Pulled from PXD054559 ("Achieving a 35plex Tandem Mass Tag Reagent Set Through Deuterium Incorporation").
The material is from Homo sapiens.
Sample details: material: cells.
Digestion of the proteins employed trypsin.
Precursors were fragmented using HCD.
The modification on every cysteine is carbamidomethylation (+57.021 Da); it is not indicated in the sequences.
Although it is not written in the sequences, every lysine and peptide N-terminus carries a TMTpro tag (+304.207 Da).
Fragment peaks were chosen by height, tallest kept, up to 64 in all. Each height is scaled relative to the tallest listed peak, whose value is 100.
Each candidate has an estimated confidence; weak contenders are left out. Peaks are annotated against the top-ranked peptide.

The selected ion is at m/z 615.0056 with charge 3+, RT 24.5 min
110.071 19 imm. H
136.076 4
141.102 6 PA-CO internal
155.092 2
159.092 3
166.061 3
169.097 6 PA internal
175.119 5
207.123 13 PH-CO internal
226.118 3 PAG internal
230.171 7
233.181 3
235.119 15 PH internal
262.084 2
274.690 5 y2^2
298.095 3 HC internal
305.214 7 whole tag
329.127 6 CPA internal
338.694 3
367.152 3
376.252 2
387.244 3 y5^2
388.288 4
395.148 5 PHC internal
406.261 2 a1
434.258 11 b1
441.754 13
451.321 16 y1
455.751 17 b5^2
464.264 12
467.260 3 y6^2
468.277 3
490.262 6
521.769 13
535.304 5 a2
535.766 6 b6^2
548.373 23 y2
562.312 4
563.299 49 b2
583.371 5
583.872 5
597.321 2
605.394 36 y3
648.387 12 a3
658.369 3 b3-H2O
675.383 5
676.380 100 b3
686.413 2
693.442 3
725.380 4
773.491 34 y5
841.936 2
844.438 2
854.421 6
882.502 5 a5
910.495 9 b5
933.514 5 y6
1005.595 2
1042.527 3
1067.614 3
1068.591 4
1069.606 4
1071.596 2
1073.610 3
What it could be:
1) EELPHCPAGPK (0.99)
Modified residues: only the fixed ones | Chemical formula: C69[13C]14H133N17[15N]4O23S | Explained intensity: 74% | Bonds covered: 8 of 10 | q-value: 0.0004 | Taxon: Homo sapiens | Measured neutral mass: 1841.995 Da | Stretches of unproven order: P4-H5, P7-A8